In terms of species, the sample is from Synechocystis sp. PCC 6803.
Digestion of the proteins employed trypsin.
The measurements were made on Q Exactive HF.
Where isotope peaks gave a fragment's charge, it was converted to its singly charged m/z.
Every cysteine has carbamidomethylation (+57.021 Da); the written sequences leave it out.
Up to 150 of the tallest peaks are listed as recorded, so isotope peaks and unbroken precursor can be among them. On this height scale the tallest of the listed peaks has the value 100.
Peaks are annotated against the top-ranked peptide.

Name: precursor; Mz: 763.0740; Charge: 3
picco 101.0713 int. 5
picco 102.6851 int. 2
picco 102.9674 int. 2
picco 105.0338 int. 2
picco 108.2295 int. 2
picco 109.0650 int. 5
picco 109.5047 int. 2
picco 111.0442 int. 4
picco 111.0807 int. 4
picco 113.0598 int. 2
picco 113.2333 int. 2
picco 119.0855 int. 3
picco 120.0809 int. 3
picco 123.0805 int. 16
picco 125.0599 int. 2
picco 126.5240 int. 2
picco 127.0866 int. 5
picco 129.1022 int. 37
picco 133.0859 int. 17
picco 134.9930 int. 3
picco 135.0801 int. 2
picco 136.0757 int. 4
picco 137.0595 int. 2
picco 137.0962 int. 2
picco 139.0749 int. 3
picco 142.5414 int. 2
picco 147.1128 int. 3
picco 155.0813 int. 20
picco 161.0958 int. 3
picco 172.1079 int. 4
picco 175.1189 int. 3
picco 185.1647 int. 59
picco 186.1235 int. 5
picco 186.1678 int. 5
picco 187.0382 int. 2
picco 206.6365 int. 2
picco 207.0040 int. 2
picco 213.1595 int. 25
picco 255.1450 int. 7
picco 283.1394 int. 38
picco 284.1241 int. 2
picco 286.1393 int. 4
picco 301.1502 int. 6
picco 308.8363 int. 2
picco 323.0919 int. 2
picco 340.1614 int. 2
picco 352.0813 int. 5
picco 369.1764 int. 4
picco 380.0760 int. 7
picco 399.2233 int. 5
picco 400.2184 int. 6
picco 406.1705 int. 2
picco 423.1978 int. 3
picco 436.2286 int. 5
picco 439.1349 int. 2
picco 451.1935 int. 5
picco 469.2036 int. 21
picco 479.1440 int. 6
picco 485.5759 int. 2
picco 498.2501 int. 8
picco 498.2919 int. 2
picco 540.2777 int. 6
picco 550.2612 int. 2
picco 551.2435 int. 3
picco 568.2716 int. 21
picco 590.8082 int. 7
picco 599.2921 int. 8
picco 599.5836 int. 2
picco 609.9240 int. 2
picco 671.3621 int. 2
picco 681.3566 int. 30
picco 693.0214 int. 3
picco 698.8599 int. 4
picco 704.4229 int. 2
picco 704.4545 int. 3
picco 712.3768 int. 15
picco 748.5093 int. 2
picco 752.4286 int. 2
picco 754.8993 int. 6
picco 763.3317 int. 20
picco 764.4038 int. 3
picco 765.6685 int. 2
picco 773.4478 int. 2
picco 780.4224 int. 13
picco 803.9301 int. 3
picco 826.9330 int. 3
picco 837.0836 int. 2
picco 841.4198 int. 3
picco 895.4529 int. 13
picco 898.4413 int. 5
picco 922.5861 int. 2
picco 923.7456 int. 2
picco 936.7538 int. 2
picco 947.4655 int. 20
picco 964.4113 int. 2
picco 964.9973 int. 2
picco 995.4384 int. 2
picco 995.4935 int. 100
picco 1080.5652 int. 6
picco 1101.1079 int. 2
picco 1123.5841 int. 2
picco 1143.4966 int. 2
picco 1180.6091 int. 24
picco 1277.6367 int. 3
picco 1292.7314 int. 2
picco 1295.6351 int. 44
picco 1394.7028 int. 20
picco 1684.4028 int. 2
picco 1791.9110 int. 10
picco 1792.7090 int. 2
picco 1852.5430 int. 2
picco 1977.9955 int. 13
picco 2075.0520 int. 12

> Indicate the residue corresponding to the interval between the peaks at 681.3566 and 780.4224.
It works out to 99.0658, which fits valine (V) (residue mass 99.0684).

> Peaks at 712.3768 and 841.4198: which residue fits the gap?
The gap comes to 129.0430. The residue that fits is glutamate (E), residue mass 129.0426.

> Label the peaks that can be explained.
- Imm-Q, 101.07
- Imm-F, 120.08
- internal PG-CO, 127.09
- Imm-Y, 136.08
- internal PG, 155.08
- y1, 175.12
- a2, 185.16
- internal GK, 186.12
- a2 isotope, 186.17
- b2, 213.16
- internal PGQ, 283.14
- internal PGE, 284.12
- internal GEV, 286.14
- internal N(+0.98)GK, 301.15
- internal PGQG, 340.16
- internal GEVI, 399.22
- internal VN(+0.98)GK, 400.22
- y3, 436.23
- internal PGQGE, 469.20
- y8++, 498.25
- internal PGQGEV, 568.27
- y10++, 590.81
- y4, 599.29
- b7, 681.36
- y5, 712.38
- a8, 752.43
- b8, 780.42
- y14++, 803.93
- y6, 841.42
- y7, 898.44
- y8, 995.49
- y9, 1123.58
- y10, 1180.61
- y11-H2O, 1277.64
- y11, 1295.64
- y12, 1394.70
- y18, 1978.00
- y19, 2075.05

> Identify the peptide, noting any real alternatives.
LVPGQGEVIVN(+0.98)GKPGEIYFNR
Probability: 0.99

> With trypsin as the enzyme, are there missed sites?
Missed sites: 0.

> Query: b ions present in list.
b2, b7 and b8.

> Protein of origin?
Small ribosomal subunit protein uS9 (rpsI, P73293), residues 27 to 47.

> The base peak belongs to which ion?
The peak at m/z 995.4935 is the ion y8, which here means the last 8 residues (PGEIYFNR), charge 1+.